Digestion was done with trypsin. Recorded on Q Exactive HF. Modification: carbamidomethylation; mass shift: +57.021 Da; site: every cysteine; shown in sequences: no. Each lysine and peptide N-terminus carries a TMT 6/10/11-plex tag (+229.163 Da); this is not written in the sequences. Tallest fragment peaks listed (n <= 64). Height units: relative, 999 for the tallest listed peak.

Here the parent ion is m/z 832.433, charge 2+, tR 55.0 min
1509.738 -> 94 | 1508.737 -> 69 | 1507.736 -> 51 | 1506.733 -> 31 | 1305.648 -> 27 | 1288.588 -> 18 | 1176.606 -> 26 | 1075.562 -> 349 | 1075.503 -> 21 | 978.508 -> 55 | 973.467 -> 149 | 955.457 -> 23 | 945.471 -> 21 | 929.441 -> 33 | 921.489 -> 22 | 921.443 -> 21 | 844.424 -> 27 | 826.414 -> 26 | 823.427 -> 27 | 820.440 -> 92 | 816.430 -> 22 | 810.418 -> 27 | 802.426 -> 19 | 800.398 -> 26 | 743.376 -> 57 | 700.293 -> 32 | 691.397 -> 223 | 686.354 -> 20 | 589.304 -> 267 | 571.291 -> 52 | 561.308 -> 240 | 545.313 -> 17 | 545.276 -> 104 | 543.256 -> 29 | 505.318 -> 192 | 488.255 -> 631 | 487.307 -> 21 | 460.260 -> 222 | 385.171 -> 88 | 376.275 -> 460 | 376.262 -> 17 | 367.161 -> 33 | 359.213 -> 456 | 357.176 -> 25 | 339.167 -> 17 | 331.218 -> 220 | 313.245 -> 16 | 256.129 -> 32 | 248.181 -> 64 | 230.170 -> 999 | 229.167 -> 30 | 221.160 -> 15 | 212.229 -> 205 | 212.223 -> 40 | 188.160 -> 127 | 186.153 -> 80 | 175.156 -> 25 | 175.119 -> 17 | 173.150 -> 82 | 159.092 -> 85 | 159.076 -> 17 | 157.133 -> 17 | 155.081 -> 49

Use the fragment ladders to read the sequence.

The precursor sits at m/z 832.433 with charge 2+, so the neutral mass is 1662.851 Da.

Take water plus a proton (19.018) as the start and read the y series from the C-terminus:
y1 376.275: +357.257 = K(+229.16)
y2 505.318: +129.043 = E
y3 691.397: +186.079 = W
y4 820.440: +129.043 = E
y5 921.489: +101.049 = T
y6 978.508: +57.019 = G
y7 1075.562: +97.054 = P
y8 1176.606: +101.044 = T
y9 1305.648: +129.042 = E
From: last y ion; to: whole peptide (MH+); difference: 358.21 = E with the terminal +229.16

Stepping through the b ions from the N-terminus, beginning from a proton (1.007):
b1 359.213: +358.206 = E with the terminal +229.16
b2 488.255: +129.042 = E
b3 589.304: +101.049 = T
b4 686.354: +97.050 = P
b5 743.376: +57.022 = G
b6 844.424: +101.048 = T
b7 973.467: +129.043 = E
b9 1288.588: +315.121 = a gap (could be E + W, in either order)
Spacing between the final b ion and MH+ minus water: 357.26 = K(+229.16)

The match is EETPGTEWEK (calculated mass 1662.851 Da).

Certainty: 99%
Matched peaks: 155.081 [int PG] | 159.076 [int GT] | 159.092 [imm W] | 230.170 [tag ion] | 256.129 [int TPG] | 331.218 [a1] | 357.176 [int TPGT] | 359.213 [b1] | 376.275 [y1] | 385.171 [int ETPG] | 460.260 [a2] | 487.307 [y2-H2O] | 488.255 [b2] | 505.318 [y2] | 561.308 [a3] | 571.291 [b3-H2O] | 589.304 [b3] | 686.354 [b4] | 691.397 [y3] | 700.293 [int PGTEWE] | 743.376 [b5] | 802.426 [y4-H2O] | 816.430 [a6] | 820.440 [y4] | 823.427 [prec-H2O++] | 826.414 [b6-H2O] | 844.424 [b6] | 921.489 [y5] | 945.471 [a7] | 955.457 [b7-H2O] | 973.467 [b7] | 978.508 [y6] | 1075.562 [y7] | 1176.606 [y8] | 1288.588 [b9] | 1305.648 [y9]